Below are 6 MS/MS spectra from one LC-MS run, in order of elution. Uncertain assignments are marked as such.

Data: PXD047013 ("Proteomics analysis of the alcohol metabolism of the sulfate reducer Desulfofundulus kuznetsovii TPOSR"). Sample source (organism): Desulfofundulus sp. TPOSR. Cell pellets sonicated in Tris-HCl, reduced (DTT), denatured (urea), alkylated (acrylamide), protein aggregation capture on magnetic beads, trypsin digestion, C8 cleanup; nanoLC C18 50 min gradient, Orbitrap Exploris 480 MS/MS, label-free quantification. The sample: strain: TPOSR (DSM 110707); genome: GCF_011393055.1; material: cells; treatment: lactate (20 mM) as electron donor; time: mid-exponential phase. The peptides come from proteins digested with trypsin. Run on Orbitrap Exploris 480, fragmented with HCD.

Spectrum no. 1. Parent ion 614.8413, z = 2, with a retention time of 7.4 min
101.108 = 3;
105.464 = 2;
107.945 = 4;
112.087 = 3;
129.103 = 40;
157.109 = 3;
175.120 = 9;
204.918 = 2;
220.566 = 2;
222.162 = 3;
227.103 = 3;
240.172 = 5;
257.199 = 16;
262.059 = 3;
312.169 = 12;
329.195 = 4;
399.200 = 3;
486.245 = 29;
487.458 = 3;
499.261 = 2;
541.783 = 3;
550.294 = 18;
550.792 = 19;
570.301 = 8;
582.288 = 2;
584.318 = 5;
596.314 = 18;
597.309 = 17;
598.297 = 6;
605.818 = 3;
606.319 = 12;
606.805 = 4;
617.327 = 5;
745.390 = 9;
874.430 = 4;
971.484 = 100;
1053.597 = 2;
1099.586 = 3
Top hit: KKPEQEEALR isolated at M+1, firm
Bond coverage: 6 of 9; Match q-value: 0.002
Matched peaks:
175.120,y1
617.327,y5
745.390,y6
874.430,y7
971.484,y8
486.245,y8++
1099.586,y9
550.294,y9++
257.199,b2
157.109,y1-H2O
541.783,y9-NH3++
240.172,b2-NH3
101.108,a1
227.103,internal PE
112.087,imm(R-NH3)
550.792,y9++ isotope

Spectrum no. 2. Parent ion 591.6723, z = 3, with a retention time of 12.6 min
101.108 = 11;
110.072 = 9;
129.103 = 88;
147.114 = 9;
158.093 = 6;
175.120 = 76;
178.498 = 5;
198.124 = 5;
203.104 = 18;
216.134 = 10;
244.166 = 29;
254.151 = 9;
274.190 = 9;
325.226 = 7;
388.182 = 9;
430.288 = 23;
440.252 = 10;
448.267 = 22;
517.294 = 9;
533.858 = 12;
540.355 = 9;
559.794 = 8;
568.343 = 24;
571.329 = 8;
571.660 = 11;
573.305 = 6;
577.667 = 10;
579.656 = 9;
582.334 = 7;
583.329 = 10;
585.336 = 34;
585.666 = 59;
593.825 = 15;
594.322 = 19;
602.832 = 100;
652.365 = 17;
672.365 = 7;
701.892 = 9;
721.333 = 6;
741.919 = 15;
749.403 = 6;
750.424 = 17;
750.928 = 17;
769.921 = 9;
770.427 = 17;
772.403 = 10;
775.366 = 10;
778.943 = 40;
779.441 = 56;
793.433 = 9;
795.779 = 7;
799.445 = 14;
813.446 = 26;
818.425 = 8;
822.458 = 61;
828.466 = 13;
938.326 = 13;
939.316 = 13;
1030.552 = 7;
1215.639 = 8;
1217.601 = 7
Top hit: KSGPVVPPDRPPDVRR isolated at M+1, firm
Bond coverage: 10 of 15; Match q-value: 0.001
Matched peaks:
175.120,y1
430.288,y3
448.267,y7++
602.832,y10++
652.365,y11++
701.892,y12++
750.424,y13++
778.943,y14++
822.458,y15++
216.134,b2
568.343,b6
517.294,b10++
799.445,b15++
158.093,y1-NH3
593.825,y10-H2O++
594.322,y10-NH3++
741.919,y13-NH3++
769.921,y14-H2O++
770.427,y14-NH3++
813.446,y15-H2O++
198.124,b2-H2O
101.108,a1
585.336,parent-H2O+++
585.666,parent-NH3+++
254.151,internal GPV
750.928,y13++ isotope
779.441,y14++ isotope

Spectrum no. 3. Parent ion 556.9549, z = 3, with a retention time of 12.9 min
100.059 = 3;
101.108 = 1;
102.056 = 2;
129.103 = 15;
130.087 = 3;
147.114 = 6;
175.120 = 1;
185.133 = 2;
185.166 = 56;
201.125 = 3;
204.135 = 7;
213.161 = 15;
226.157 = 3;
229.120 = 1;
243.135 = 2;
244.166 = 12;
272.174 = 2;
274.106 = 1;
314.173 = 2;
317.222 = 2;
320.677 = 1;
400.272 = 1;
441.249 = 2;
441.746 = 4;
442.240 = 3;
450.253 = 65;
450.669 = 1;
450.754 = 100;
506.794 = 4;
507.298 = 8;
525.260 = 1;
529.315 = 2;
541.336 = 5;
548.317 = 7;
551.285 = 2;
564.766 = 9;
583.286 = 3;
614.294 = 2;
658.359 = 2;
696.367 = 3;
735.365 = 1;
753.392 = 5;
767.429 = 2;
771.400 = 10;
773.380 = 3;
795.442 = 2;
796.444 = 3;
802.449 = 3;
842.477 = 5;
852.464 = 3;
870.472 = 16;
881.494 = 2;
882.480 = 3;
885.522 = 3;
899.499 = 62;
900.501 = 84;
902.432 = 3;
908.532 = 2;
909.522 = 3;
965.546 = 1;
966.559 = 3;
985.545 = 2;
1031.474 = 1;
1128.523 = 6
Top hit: KAIEVPEEDEEKPR, good
Bond coverage: 11 of 13; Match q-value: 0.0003
Matched peaks:
175.120,y1
272.174,y2
400.272,y3
529.315,y4
658.359,y5
773.380,y6
902.432,y7
1031.474,y8
1128.523,y9
564.766,y9++
614.294,y10++
735.365,y12++
541.336,b5
767.429,b7
320.677,y5-H2O++
101.108,a1
551.285,parent-NH3+++
102.056,imm(E)

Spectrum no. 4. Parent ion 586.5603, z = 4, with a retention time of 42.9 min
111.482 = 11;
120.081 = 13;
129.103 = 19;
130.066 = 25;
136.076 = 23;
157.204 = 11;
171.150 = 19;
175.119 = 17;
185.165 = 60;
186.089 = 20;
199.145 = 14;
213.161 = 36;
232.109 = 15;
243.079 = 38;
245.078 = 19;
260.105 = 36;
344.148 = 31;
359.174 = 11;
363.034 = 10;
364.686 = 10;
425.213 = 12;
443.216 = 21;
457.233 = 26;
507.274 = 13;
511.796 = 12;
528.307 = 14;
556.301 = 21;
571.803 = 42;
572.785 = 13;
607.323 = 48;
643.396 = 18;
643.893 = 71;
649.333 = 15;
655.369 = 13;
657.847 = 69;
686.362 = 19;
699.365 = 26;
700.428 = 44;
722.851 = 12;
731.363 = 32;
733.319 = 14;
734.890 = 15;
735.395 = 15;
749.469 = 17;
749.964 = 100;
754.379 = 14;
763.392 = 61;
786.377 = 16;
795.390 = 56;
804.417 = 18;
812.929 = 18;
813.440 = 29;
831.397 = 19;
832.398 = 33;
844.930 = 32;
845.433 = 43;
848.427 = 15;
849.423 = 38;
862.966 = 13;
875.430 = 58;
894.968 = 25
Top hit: LVEDVVVGAM[+15.9949]TAE[+14.0157]SALSYFRR, tentative / LVEDVVVGAM[+15.9949]TAESALSYFR[+14.0157]R, speculative
Matched peaks (best match):
175.119,y1
571.803,y9++
607.323,y10++
657.847,y11++
731.363,y12++
795.390,y14++
844.930,y15++
213.161,b2
457.233,b4
556.301,b5
655.369,b6
649.333,y11-NH3++
699.365,y12-CH4SO++
722.851,y12-NH3++
763.392,y14-CH4SO++
812.929,y15-CH4SO++
185.165,a2
528.307,a5
344.148,internal VED
443.216,internal VEDV
120.081,imm(F)
136.076,imm(Y)
845.433,y15++ isotope

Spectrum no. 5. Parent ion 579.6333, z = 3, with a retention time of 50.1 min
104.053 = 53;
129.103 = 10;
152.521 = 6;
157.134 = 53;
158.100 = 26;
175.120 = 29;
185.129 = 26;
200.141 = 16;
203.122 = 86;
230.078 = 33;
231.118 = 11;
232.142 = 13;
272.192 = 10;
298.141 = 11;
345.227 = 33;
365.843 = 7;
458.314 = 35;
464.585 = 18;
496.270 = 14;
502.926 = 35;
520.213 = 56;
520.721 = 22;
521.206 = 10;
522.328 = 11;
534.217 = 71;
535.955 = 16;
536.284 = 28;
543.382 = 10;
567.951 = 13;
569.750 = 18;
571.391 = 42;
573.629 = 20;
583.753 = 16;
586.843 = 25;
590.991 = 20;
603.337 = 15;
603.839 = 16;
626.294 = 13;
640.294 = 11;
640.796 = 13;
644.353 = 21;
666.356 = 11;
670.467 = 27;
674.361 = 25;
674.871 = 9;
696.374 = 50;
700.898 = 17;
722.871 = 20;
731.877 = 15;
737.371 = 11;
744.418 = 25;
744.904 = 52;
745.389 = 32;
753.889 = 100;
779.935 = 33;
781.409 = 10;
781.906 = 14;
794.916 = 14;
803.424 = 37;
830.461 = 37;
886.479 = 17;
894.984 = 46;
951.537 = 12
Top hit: MVDWTIPGEVLILGR, carrying a potassium ion in place of a proton (+37.956 Da) at an undetermined site, good
Matched peaks:
175.120,y1
232.142,y2
345.227,y3
458.314,y4
571.391,y5
670.467,y6
496.270,y9++
603.337,y11++
696.374,y12++
464.585,y12+++
753.889,y13++
803.424,y14++
535.955,y14+++
231.118,b2
745.389,y13-NH3++
794.916,y14-NH3++
203.122,a2
573.629,parent-H2O+++
104.053,imm(M)
536.284,y14+++ isotope
603.839,y11++ isotope

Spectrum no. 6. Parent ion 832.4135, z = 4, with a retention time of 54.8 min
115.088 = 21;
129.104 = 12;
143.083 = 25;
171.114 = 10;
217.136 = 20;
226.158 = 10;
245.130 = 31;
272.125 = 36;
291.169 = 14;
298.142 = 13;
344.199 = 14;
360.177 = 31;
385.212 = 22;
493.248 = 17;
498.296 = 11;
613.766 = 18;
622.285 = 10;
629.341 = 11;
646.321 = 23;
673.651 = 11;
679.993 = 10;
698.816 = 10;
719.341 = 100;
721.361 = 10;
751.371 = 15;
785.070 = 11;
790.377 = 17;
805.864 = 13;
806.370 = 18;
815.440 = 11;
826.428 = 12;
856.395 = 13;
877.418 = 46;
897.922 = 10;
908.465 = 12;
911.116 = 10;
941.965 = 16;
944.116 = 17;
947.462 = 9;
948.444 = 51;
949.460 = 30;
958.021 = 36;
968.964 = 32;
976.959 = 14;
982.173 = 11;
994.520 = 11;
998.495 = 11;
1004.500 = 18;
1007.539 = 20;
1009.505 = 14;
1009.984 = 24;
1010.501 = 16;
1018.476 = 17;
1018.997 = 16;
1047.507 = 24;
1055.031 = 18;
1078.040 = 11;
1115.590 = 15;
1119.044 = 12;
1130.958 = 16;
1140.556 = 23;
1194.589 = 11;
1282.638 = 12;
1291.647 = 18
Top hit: AAELLMLMAEDLGVDTPKVPFVASAPEAMSGK + a potassium ion in place of a proton (+37.956 Da) (site open), good
Matched peaks:
291.169,y3
493.248,y5
622.285,y6
719.341,y7
360.177,y7++
790.377,y8
877.418,y9
948.444,y10
1047.507,y11
1194.589,y12
1291.647,y13
646.321,y13++
994.520,y20++
143.083,b2
272.125,b3
385.212,b4
498.296,b5
629.341,b6
968.964,b18++
1018.476,b19++
1140.556,b21++
129.104,y1-H2O
1009.505,b19-H2O++
1009.984,b19-NH3++
115.088,a2
171.114,internal LG
217.136,internal PF-CO
226.158,internal PK
245.130,internal PF
298.142,internal APE
344.199,internal VPF